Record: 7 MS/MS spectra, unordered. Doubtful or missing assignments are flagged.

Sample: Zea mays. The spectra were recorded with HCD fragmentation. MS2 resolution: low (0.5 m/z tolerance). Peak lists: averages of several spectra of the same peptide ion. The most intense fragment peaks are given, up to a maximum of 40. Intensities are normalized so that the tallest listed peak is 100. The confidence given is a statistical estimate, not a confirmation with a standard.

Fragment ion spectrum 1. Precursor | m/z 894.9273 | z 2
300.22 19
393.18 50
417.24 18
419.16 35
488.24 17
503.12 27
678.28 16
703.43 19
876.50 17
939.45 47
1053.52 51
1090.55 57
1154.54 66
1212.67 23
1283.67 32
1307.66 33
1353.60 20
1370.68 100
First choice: DGFVSETNATNIFM[Oxidation]VK
Chance of being right: 90%
Other contenders: none close
Modified residues: oxidation on M14
Annotation:
m/z 393.18: y3 +M[Oxidation]VK
m/z 939.45: y8
m/z 1053.52: y9 +N
m/z 1154.54: y10 +T
m/z 1283.67: y11 +E
m/z 1370.68: y12 +S
m/z 419.16: b4
m/z 1353.60: y12-NH3
m/z 488.24: b5-H2O

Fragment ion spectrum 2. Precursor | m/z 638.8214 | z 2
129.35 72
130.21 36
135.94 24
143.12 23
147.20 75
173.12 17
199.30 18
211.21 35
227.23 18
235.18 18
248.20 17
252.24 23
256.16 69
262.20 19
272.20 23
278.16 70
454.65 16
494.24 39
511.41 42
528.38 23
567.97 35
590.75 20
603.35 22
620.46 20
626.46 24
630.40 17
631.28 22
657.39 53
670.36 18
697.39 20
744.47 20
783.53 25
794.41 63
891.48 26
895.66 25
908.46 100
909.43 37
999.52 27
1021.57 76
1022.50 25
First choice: AAIINHYSEMK
Chance of being right: 99%
Other contenders: none close
Modified residues: none
Annotation:
m/z 147.20: y1 +K
m/z 278.16: y2 +M
m/z 494.24: y4 +SE
m/z 657.39: y5 +Y
m/z 794.41: y6 +H
m/z 908.46: y7 +N
m/z 1021.57: y8 +I
m/z 511.41: y8++
m/z 567.97: y9++ +I
m/z 143.12: b2 +AA
m/z 256.16: b3 +I
m/z 620.46: b6 +INH
m/z 783.53: b7 +Y
m/z 999.52: b9 +SE
m/z 891.48: y7-NH3
m/z 603.35: b6-NH3 or y10++
m/z 909.43: y7 13C
m/z 1022.50: y8 13C

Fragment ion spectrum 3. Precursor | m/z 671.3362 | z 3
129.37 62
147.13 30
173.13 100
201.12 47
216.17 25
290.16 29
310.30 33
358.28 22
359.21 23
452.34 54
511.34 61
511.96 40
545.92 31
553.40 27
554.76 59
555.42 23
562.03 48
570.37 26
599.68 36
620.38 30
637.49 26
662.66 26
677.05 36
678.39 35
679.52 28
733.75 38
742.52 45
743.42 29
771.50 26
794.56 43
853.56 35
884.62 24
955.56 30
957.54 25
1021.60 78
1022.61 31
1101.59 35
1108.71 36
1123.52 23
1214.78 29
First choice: AETNMLLMSPATDGKPHAK
Chance of being right: 99%
Other contenders: none close
Modified residues: none
Annotation:
m/z 147.13: y1 +K
m/z 452.34: y4 +PHA
m/z 637.49: y6 +GK
m/z 853.56: y8 +TD
m/z 1021.60: y10 +PA
m/z 511.34: y10++
m/z 1108.71: y11 +S
m/z 554.76: y11++
m/z 677.05: y13++ +LM
m/z 733.75: y14++ +L
m/z 201.12: b2 +AE
m/z 173.13: a2
m/z 620.38: y12++ or y6-NH3
m/z 1022.61: y10 13C

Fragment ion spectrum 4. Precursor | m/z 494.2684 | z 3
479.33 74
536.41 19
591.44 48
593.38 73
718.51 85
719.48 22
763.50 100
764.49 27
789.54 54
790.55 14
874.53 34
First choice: APRPPAQAVDPFSK
Chance of being right: 60%
Other contenders: none of these (confidence 40%)
Annotation:
m/z 593.38: y5
m/z 763.50: y7 +AV
m/z 718.51: b7
m/z 789.54: b8 +A
m/z 719.48: b7 13C
m/z 764.49: y7 13C
m/z 790.55: b8 13C

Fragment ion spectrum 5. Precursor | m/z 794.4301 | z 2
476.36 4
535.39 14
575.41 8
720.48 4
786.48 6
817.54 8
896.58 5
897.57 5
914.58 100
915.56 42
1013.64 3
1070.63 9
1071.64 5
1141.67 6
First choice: AVIYAGVPPNAPSGFK
Chance of being right: 90%
Other contenders: none close
Modified residues: none
Annotation:
m/z 535.39: y5
m/z 720.48: y7 +NA
m/z 817.54: y8 +P
m/z 914.58: y9 +P
m/z 1013.64: y10 +V
m/z 1070.63: y11 +G
m/z 1141.67: y12 +A
m/z 575.41: b6
m/z 896.58: y9-H2O
m/z 915.56: y9 13C
m/z 1071.64: y11 13C

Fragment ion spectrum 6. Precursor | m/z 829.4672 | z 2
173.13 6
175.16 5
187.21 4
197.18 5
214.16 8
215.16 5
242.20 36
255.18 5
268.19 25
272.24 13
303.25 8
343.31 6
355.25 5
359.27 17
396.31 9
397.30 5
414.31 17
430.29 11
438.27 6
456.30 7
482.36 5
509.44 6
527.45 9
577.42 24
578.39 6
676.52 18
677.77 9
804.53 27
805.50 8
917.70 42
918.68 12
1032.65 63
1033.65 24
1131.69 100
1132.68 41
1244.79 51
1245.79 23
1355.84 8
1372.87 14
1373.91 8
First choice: ATIQIVDLQVFASPR
Chance of being right: 99%
Other contenders: none close
Modified residues: none
Annotation:
m/z 175.16: y1 +R
m/z 272.24: y2 +P
m/z 359.27: y3 +S
m/z 430.29: y4 +A
m/z 577.42: y5 +F
m/z 676.52: y6 +V
m/z 804.53: y7 +Q
m/z 917.70: y8 +L
m/z 1032.65: y9 +D
m/z 1131.69: y10 +V
m/z 1244.79: y11 +I
m/z 1372.87: y12 +Q
m/z 173.13: b2 +AT
m/z 414.31: b4 +IQ
m/z 527.45: b5 +I
m/z 255.18: y2-NH3
m/z 1355.84: y12-NH3
m/z 268.19: b3-H2O
m/z 396.31: b4-H2O
m/z 509.44: b5-H2O
m/z 578.39: y5 13C
m/z 805.50: y7 13C
m/z 918.68: y8 13C
m/z 1033.65: y9 13C
m/z 1132.68: y10 13C
m/z 1245.79: y11 13C
m/z 1373.91: y12 13C

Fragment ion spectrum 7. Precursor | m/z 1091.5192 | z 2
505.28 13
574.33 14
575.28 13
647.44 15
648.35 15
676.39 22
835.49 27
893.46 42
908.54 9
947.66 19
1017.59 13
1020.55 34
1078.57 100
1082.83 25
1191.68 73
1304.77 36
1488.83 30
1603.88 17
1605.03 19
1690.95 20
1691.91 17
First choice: ATDGFSDANLLGQGGFGYVHR
Chance of being right: 90%
Other contenders: none close
Modified residues: none
Annotation:
m/z 574.33: y4
m/z 835.49: y7 +GFG
m/z 1020.55: y9 +QG
m/z 1488.83: y14
m/z 1603.88: y15 +D
m/z 1690.95: y16 +S
m/z 676.39: b7-H2O
m/z 1082.83: p-H2O++
m/z 1605.03: y15 13C
m/z 1691.91: y16 13C